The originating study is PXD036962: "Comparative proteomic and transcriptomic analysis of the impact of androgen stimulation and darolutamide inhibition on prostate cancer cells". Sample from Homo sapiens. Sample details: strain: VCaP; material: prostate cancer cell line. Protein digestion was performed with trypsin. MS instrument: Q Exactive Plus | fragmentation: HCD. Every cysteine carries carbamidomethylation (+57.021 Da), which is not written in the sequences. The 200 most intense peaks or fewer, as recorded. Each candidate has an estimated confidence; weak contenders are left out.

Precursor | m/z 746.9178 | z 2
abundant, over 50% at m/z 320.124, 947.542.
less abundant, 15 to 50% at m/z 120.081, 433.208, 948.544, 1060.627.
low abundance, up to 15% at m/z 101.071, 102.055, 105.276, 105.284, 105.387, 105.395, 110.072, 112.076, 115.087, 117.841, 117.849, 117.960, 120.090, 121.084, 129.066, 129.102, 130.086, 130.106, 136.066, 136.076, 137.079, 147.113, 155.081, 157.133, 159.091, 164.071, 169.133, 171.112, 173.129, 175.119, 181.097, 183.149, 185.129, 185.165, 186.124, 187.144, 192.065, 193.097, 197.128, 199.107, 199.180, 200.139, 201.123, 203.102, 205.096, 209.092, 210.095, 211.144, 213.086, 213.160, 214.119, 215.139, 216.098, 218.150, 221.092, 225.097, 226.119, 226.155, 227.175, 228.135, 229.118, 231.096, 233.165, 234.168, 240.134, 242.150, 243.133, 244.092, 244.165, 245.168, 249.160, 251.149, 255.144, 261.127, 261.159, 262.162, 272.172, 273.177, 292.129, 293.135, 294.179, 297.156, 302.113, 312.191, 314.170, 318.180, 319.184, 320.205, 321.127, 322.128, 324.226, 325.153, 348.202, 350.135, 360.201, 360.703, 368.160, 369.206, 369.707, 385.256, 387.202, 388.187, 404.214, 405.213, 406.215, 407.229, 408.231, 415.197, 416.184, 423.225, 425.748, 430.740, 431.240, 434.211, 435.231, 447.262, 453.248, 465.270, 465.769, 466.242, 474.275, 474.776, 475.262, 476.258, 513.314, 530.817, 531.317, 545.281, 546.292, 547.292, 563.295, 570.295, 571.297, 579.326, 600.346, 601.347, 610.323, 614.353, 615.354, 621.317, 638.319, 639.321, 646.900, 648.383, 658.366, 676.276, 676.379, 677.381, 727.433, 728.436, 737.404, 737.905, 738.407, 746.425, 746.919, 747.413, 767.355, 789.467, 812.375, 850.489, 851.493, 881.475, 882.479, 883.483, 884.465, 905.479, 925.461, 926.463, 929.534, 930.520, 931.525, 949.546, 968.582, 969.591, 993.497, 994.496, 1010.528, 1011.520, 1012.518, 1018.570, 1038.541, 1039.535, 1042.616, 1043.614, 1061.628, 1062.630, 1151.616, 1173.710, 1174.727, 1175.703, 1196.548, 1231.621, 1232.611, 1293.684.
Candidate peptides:
1) (fo)-YQILPLHSQIPR: 90%
Modifications: formylation on the N-terminus; Elemental formula: C69H109N19O18; Mass error: +0.8 ppm; Bonds covered: 11 of 11
Identified fragments:
101.071	Imm-Q
110.072	Imm-H
136.076	Imm-Y
137.079	Imm-Y iso1
164.071	a1
175.119	y1
183.149	int. LP-CO
192.065	b1
199.180	int. IL-CO
211.144	int. LP
216.098	int. SQ
225.097	int. HS
227.175	int. IL
242.150	int. QI
251.149	int. LH
255.144	y2-NH3
272.172	y2
273.177	y2 iso1
292.129	a2
293.135	a2 iso1
302.113	b2-H2O
320.124	b2
321.127	b2 iso1
322.128	b2 iso2
324.226	int. ILP
348.202	int. PLH
360.201	y6-H2O(2+)
360.703	y6-H2O(2+) iso1
369.206	y6(2+)
369.707	y6(2+) iso1
385.256	y3
405.213	a3
406.215	a3 iso1
415.197	b3-H2O
416.184	b3-NH3
425.748	y7(2+)
433.208	b3
434.211	b3 iso1
465.270	y8-H2O(2+)
465.769	y8-H2O(2+) iso1
466.242	int. LHSQ
474.275	y8(2+)
474.776	y8(2+) iso1
513.314	y4
530.817	y9(2+)
531.317	y9(2+) iso1
546.292	b4
547.292	b4 iso1
563.295	int. PLHSQ
600.346	y5
601.347	y5 iso1
676.379	int. PLHSQI
677.381	int. PLHSQI iso1
737.404	y6
738.407	y6 iso1
746.919	precursor(2+)
850.489	y7
851.493	y7 iso1
929.534	y8-H2O
930.520	y8-NH3
931.525	y8-NH3 iso1
947.542	y8
948.544	y8 iso1
949.546	y8 iso2
1042.616	y9-H2O
1043.614	y9-H2O iso1
1060.627	y9
1061.628	y9 iso1
1062.630	y9 iso2
1173.710	y10